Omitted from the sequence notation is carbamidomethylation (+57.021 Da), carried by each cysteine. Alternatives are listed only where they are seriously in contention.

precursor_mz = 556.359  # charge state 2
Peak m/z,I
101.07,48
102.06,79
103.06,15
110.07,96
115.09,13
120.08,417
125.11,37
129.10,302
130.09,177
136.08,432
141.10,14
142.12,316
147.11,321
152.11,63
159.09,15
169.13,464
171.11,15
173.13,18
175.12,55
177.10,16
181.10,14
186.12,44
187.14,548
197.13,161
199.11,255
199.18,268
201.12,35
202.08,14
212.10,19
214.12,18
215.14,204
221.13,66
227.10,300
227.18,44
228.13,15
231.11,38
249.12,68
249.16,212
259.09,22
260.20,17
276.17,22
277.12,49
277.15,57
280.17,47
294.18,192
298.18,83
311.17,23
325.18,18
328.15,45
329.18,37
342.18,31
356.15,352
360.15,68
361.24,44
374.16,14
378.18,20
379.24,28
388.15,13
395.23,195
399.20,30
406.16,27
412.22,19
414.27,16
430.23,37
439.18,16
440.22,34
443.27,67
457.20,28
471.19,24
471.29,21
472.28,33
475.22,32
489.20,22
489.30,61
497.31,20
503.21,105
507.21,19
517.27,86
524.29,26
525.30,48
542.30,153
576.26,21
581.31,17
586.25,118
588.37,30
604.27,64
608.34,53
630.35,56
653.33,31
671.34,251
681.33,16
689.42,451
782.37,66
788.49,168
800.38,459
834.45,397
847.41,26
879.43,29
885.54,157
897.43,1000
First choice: LLPVTVQTLK [almost certain, 99%]
Explained intensity: 20%
Bond coverage: 8 of 9
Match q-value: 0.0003
Neutral mass: 1110.703 Da
Residues the ladder does not order: none
Fragment annotation:
147.11 → y1
260.20 → y2
361.24 → y3
489.30 → y4
588.37 → y5
689.42 → y6
788.49 → y7
885.54 → y8
443.27 → y8²⁺
227.18 → b2
129.10 → y1-H2O
130.09 → y1-NH3
471.29 → y4-H2O
472.28 → y4-NH3
199.18 → a2
101.07 → imm(Q)
Probably co-isolated: ITPEEFTFK, 2+, precursor 556.29. Ions: b2 215.14, y2 294.18, y3 395.23, y4 542.30, y5 671.34, y6 800.38, y7 897.43

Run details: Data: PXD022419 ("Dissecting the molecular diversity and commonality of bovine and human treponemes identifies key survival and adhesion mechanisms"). Recorded for this sample: organism: Treponema pedis; material: cell pellet. Proteins were subjected to digestion with trypsin. Instrument for these spectra: Q Exactive.